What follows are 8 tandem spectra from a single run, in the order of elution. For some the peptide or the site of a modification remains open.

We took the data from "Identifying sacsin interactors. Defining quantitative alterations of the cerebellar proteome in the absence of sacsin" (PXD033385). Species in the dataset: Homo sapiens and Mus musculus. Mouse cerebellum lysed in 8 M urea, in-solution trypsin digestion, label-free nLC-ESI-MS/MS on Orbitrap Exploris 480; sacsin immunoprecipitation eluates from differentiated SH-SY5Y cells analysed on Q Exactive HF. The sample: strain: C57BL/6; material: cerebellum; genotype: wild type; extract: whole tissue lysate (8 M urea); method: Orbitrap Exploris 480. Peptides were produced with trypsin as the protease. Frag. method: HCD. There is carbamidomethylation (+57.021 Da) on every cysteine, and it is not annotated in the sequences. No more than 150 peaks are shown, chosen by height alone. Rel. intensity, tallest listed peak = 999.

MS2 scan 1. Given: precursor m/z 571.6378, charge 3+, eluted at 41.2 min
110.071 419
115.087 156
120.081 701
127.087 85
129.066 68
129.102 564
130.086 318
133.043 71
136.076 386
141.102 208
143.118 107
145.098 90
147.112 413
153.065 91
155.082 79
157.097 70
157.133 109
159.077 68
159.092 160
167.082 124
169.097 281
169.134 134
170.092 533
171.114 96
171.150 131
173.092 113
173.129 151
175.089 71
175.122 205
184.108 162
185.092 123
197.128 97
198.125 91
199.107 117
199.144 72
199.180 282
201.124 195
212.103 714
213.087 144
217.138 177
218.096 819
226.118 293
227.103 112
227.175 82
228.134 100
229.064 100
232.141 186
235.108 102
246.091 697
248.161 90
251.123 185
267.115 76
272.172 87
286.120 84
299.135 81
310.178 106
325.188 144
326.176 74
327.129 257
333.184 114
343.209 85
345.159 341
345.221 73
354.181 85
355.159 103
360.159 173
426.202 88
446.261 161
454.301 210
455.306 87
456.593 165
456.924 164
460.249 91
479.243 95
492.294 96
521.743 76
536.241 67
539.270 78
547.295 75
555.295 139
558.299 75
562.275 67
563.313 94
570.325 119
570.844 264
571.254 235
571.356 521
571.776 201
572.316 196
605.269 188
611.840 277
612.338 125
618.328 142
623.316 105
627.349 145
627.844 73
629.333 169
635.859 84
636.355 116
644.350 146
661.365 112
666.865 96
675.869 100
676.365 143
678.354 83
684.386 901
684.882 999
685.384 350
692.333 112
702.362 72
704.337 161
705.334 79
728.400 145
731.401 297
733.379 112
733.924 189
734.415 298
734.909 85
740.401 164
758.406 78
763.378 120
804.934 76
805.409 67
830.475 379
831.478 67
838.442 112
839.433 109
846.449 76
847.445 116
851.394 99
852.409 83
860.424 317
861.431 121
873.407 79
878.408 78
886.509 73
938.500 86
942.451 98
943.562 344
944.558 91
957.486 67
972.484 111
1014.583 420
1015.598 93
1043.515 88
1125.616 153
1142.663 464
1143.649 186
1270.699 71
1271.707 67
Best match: NMVPQQ[Deamidated]ALVIREGEK, 0.50; or NMVPQ[Deamidated]QALVIREGEK, 0.45
The site of the modification is ambiguous.
Peak identities (best match): y12^2+ (684.882), a2 (218.096), b2 (246.091), y1-18 (129.102), y9 (1014.583), y1 (147.112), y7 (830.475), y12^2+ isotope (685.384), y8 (943.562), b3 (345.159), y1-17 (130.086), y13^2+ (734.415), y6 (731.401), y10 (1143.649), y12^3+ (456.924), y10-18 (1125.616), y11-18^2+ (627.349), int VPQ (325.188), y12-17^2+ (676.365), y5 (618.328), y11^2+ (636.355), y3 (333.184), int PQQ[Deamidated] (355.159), b2-17 (229.064), y12-18^2+ (675.869), y10-18^2+ (563.313), y8 isotope (944.558), int PQQ[Deamidated]A (426.202), y7 isotope (831.478)

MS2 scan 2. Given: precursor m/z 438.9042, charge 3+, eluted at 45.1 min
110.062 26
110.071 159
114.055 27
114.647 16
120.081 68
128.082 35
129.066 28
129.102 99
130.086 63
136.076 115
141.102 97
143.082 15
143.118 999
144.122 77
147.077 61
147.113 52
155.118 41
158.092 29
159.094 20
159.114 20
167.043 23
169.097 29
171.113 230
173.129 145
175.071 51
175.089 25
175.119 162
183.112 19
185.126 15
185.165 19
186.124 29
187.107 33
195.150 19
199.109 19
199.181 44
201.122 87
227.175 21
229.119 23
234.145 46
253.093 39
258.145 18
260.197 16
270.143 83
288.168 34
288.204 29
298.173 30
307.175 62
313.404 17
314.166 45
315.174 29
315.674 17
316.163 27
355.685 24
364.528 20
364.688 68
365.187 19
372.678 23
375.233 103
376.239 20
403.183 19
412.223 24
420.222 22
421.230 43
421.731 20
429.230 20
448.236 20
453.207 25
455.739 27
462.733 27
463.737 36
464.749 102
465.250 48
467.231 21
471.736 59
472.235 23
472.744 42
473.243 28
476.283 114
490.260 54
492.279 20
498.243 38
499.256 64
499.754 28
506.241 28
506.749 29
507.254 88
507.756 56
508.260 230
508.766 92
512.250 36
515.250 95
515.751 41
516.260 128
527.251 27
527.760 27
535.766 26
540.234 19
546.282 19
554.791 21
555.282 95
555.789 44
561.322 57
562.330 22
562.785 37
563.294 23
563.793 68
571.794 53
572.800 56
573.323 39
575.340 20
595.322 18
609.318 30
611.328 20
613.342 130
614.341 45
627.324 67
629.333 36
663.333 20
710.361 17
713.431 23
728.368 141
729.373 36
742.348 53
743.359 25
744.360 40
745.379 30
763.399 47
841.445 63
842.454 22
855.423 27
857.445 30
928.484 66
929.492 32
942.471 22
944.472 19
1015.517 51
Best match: no reliable match

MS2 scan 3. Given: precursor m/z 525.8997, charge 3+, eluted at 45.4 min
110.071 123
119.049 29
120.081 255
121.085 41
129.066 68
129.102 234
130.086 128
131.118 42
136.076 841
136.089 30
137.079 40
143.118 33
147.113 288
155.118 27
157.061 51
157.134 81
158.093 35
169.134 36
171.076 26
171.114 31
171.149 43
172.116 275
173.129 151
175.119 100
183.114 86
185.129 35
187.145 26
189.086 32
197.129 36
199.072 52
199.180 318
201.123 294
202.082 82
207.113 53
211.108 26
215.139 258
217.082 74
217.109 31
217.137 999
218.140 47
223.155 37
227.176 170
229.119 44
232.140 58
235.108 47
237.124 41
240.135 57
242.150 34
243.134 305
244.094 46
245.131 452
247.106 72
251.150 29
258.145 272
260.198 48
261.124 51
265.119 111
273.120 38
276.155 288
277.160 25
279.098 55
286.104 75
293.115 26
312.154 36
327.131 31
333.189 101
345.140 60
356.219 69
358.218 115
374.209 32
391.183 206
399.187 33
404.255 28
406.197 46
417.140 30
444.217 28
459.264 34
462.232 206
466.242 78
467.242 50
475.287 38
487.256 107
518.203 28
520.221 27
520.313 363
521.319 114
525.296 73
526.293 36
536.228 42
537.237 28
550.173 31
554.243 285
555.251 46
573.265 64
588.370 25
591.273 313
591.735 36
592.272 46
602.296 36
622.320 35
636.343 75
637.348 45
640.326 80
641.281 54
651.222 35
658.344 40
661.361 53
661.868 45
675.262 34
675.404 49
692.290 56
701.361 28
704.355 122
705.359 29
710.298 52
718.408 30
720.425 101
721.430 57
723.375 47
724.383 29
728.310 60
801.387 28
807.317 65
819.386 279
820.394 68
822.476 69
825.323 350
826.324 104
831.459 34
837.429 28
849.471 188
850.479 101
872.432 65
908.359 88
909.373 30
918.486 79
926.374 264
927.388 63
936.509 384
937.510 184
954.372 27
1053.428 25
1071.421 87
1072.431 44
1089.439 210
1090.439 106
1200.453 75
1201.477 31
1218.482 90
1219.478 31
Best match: MLLEYTDS[Dehydrated]SYDEK, 0.45; or MLLEYTD[Dehydrated]SSYDEK, 0.40
The site of the modification is ambiguous.
Source protein: Glutathione S-transferase Mu 1 (Gstm1, P10649)
Residues: 19-31
Species: Mus musculus
Peak identities (best match): a2 (217.137), Y immonium (136.076), b2 (245.131), y7 (825.323), int LL-28 (199.180), int LE (243.134), y2 (276.155), y1 (147.113), y4 (554.243), y2-18 (258.145), y8 (926.374), int LE-28 (215.139), y1-18 (129.102), y9 (1089.439), y3 (391.183), int LL (227.176), y1-17 (130.086), b3 (358.218), int YT (265.119), b4 (487.256), y9 isotope (1090.439), y7 isotope (826.324), y10 (1218.482), y8-18 (908.359), y9-18 (1071.421), int TDS[Dehydrated] (286.104), y10-18 (1200.453), int TD (217.082), int YT-18 (247.106), int LLE (356.219), int S[Dehydrated]S-28 (129.066), y7-18 (807.317), y6-18 (692.290), int YD (279.098), y5 (641.281), y6 (710.298), int TD-18 (199.072), int S[Dehydrated]S (157.061), a2 isotope (218.140), y4 isotope (555.251), int LEY (406.197), y9-18 isotope (1072.431), y4-18 (536.228), int YT-28 (237.124), Y immonium isotope (137.079), a4 (459.264), int TD-28 (189.086), y10 isotope (1219.478), p-17^3+ (520.221), int EY (293.115), y2 isotope (277.160)

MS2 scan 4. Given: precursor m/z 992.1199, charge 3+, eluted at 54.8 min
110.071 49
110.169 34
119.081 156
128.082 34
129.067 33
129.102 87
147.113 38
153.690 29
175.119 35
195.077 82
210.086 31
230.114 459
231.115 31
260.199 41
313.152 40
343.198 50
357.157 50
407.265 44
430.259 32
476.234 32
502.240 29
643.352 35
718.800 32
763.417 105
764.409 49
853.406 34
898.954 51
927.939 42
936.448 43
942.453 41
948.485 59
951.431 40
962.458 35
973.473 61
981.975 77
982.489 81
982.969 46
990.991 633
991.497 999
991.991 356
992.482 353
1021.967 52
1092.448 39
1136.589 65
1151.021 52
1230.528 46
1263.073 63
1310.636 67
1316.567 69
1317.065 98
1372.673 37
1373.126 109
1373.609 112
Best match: TQLGDCSGIGDPTH[Oxidation]YGYSTGQPCVFIK, 0.15; or TQLGDCSGIGDP[Oxidation]THYGYSTGQPCVFIK, 0.15
The site of the modification is ambiguous.
Peak identities (best match): b2 (230.114), y25^2+ (1373.126), y6 (763.417), y24^2+ isotope (1317.065), y1-18 (129.102), y24^2+ (1316.567), y10 (1136.589), y8 (948.485), y18^2+ (1021.967), int PCV (357.157), b3 (343.198), H immonium (110.071), y22^2+ (1230.528), y3 (407.265), y2 (260.199), y1 (147.113), b2 isotope (231.115)

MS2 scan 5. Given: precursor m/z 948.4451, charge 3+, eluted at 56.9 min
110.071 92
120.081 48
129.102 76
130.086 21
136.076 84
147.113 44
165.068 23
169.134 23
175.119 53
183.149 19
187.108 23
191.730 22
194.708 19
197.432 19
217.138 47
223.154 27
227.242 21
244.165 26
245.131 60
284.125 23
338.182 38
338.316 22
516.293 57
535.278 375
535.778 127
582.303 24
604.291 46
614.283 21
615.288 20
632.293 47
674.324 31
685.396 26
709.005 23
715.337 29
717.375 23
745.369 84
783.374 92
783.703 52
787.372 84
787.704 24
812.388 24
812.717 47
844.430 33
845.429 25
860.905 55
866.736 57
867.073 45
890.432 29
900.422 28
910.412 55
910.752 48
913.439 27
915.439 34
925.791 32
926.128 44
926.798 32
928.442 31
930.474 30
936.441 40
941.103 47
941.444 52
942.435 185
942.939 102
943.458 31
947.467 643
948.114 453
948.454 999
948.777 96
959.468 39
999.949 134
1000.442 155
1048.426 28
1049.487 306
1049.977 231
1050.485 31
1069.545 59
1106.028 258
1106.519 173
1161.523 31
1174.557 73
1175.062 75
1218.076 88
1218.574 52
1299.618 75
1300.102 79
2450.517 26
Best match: IMYSHLVDYFPEYDGPQRDAQAAR with an M+1 precursor, 0.99
Modifications: none
Peak identities: p^3+ isotope (948.454), p^3+ (948.114), y10^2+ (535.278), y18^2+ (1049.487), y19^2+ (1106.028), y16^2+ (942.435), y17^2+ isotope (1000.442), y17^2+ (999.949), y10^2+ isotope (535.778), y16^2+ isotope (942.939), H immonium (110.071), y21^2+ (1218.076), y14^2+ (787.372), Y immonium (136.076), b6 (745.369), y20^2+ isotope (1175.062), y22^2+ (1299.618), y20^2+ (1174.557), b2 (245.131), y10 (1069.545), y5 (516.293), y22^3+ (866.736), y15^2+ (860.905), y1 (175.119), y21^2+ isotope (1218.574), F immonium (120.081), b5 (632.293), a2 (217.138), y21^3+ isotope (812.717), a5 (604.291), y22^3+ isotope (867.073), b8 (959.468), int SHL (338.182), b7 (844.430), y12^2+ (674.324), b7 isotope (845.429), y21^3+ (812.388), a6 (717.375), b5-18 (614.283), b5-18 isotope (615.288)

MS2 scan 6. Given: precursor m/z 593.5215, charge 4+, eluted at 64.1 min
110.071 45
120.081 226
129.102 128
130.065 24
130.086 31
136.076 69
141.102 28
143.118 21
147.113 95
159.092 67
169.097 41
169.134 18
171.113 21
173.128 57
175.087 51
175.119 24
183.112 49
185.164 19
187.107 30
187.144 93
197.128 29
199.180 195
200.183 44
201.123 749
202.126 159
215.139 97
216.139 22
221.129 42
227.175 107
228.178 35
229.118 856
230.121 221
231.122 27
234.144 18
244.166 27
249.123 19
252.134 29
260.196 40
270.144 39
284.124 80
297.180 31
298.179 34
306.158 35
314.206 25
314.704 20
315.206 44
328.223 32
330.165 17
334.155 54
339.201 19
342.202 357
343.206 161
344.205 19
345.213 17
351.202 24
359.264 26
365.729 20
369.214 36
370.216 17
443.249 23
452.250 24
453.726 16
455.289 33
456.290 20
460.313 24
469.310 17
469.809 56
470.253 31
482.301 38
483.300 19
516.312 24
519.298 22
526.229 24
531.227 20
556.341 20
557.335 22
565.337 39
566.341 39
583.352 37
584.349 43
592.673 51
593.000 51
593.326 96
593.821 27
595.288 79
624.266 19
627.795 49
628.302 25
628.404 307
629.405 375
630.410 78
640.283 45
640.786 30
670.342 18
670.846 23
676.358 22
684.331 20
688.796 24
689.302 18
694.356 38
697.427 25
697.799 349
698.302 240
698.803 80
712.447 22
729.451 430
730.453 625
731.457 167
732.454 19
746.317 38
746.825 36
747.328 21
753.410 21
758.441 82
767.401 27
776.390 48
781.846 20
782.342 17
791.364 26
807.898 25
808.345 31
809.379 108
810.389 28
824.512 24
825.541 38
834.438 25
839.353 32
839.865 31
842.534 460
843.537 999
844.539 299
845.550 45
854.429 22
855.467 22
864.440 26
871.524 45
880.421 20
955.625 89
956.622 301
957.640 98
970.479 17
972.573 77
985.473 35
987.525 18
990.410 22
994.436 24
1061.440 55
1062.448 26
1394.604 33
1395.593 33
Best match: FWAHEHWGLDDPADVMT[Dehydrated]FSK, 0.20; or FWAHEHWGLDDPADVMTFS[Dehydrated]K, 0.15
The site of the modification is ambiguous.
Peak identities (best match): b11^2+ (697.799), b11^2+ isotope (698.302), F immonium (120.081), y1-18 (129.102), y7 (809.379), y1 (147.113), b11^2+ 2nd isotope (698.803), y5 (595.288), W immonium (159.092), b2 (334.155), H immonium (110.071), b10^2+ (640.283), y6 (694.356), b12^2+ (746.317), b12^2+ isotope (746.825), a2 (306.158), b11 (1394.604), b14^2+ (839.353), b6 (808.345), y1-17 (130.086), b10^2+ isotope (640.786), y7 isotope (810.389), y7-18 (791.364), b11-18^2+ (688.796), b7 (994.436), b8^2+ (526.229), y6-18 (676.358), b12^2+ 2nd isotope (747.328), b13^2+ (781.846), y8 (880.421), b11-18^2+ isotope (689.302), y2 (234.144), b13^2+ isotope (782.342)

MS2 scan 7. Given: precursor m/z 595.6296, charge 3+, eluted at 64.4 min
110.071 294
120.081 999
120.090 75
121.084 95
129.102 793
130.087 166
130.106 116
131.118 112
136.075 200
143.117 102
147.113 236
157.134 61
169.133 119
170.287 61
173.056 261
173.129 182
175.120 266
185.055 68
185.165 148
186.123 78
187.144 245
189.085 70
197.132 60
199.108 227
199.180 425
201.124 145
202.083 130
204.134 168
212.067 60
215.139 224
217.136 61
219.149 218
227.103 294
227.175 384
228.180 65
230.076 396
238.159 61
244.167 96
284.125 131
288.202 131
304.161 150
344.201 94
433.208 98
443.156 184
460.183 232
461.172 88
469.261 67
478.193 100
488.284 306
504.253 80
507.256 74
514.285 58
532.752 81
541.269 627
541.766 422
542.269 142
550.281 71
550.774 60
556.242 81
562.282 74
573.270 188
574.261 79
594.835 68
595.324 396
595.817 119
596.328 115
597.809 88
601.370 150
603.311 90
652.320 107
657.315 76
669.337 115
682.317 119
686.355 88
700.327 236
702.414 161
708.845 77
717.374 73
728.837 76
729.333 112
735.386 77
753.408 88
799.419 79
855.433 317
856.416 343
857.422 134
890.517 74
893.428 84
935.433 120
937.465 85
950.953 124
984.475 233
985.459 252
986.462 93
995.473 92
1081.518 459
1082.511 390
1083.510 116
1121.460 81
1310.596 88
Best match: DNFTLIPE[Dehydrated]GVNGIEER, 0.45
Peak identities: F immonium (120.081), y10^2+ (541.269), y10 (1081.518), y10^2+ isotope (541.766), b2 (230.076), y8-17 (856.416), y8-18 (855.433), y1 (175.120), y6-17 (700.327), y9 (984.475), b4-18 (460.183), b5-18 (573.270), y2 (304.161), y10^2+ 2nd isotope (542.269), y8-17 isotope (857.422), a2 (202.083), b4 (478.193), y3 (433.208), F immonium isotope (121.084), y5 (603.311), b4-17 (461.172), b6-18 (686.355), y11^2+ (597.809), y10-17^2+ (532.752), b5-17 (574.261), b2-18 (212.067)

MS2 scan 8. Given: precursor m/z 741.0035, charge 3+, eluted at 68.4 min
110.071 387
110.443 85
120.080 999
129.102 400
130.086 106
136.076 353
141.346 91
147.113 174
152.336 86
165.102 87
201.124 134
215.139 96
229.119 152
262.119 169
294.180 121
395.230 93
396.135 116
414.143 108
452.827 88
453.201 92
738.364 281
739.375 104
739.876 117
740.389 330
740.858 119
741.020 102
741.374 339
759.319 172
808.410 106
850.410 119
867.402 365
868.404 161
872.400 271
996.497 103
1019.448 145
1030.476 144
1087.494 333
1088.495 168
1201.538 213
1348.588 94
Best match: EHM[Oxidation]PTFLFNGYEDLDTFK with an M+1 precursor, 0.85; or EH[Oxidation]MPTFLFNGYEDLDTFK with an M+1 precursor, 0.15
The site of the modification is ambiguous.
Modifications: oxidation on M3
Peak identities (best match): F immonium (120.080), y1-18 (129.102), H immonium (110.071), y7 (867.402), Y immonium (136.076), y9 (1087.494), y6 (738.364), b7 (872.400), y10 (1201.538), y1 (147.113), b6 (759.319), int FN (262.119), y9 isotope (1088.495), y7 isotope (868.404), int DL (229.119), b8 (1019.448), y8 (1030.476), int DL-28 (201.124), y2 (294.180), b3-18 (396.135), b3 (414.143), y1-17 (130.086), y11 (1348.588), y3 (395.230)